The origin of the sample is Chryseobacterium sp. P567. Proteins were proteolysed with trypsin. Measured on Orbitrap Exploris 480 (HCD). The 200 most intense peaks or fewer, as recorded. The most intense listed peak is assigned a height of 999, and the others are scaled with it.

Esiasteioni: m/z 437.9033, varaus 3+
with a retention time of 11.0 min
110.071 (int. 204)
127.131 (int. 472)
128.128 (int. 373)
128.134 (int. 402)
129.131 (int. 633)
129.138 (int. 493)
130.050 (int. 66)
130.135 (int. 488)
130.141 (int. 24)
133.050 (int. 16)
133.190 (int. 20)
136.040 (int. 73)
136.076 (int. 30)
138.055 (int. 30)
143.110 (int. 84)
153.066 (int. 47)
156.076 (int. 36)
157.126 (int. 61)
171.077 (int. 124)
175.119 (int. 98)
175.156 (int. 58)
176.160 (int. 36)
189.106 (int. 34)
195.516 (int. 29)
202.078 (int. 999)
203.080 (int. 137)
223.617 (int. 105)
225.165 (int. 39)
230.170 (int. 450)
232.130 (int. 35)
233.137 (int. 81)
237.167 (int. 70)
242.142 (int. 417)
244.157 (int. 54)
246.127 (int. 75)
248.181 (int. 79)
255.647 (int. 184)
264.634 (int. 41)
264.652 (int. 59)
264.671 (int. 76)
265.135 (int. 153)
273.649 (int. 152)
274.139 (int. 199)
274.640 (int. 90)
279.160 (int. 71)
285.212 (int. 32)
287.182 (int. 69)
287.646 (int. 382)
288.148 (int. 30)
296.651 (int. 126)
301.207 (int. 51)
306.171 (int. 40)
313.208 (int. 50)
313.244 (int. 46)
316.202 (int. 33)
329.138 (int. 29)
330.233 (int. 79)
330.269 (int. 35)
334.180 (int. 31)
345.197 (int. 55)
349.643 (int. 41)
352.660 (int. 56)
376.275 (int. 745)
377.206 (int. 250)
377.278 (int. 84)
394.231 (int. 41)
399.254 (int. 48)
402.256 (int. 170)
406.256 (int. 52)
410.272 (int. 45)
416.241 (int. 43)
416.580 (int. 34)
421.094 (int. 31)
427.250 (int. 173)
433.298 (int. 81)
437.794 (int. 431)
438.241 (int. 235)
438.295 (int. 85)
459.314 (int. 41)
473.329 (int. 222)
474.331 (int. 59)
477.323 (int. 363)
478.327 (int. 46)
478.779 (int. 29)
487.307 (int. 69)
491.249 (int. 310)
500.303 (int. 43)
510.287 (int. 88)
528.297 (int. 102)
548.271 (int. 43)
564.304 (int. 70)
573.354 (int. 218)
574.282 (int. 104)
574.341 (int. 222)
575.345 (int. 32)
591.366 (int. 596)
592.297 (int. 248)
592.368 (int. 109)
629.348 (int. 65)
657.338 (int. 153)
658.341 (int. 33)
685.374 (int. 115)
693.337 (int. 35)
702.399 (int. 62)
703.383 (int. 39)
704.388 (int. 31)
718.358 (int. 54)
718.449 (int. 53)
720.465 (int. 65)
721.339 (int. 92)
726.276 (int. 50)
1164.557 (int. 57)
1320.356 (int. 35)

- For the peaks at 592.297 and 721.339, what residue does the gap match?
  Gap 129.042: glutamate (E), residue mass 129.043.

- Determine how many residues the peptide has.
  Its length is 7 residues.

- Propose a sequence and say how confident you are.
  [+229.1629]-M[+15.9949]NTENTK[+229.1629] [0.99]

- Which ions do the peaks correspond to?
  376.275: y1+ +K[+229.1629] | 477.323: y2+ +T | 591.366: y3+ +N | 377.206: b1+ +[+229.1629]-M[+15.9949] | 491.249: b2+ +N | 592.297: b3+ +T | 721.339: b4+ +E | 459.314: y2-H2O+ | 573.354: y3-H2O+ | 574.341: y3-NH3+ | 287.182: y3-H2O++ | 702.399: y4-H2O+ | 703.383: y4-NH3+ | 427.250: b2-CH4SO+ | 528.297: b3-CH4SO+ | 574.282: b3-H2O+ | 657.338: b4-CH4SO+ | 564.304: a3+ | 230.170: intact tag | 127.131: tag reporter | 128.128: tag reporter | 128.134: tag reporter | 129.131: tag reporter | 129.138: tag reporter | 130.135: tag reporter | 130.141: tag reporter | 377.278: y1+ isotope | 478.327: y2+ isotope | 575.345: y3-NH3+ isotope | 592.368: y3+ isotope | 658.341: b4-CH4SO+ isotope | 704.388: y4-NH3+ isotope

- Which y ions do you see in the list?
  y1, y2 and y3.

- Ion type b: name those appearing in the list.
  b1, b2, b3 and b4.

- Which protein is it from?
  PadR family transcriptional regulator (EU348_03805, A0A411DIY4, Chryseobacterium indologenes), residues 1 to 7 (not unique: other genes encoding it, 3).

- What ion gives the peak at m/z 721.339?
  m/z 721.339, ion b4+, the first 4 residues (MNTE), charge 1+.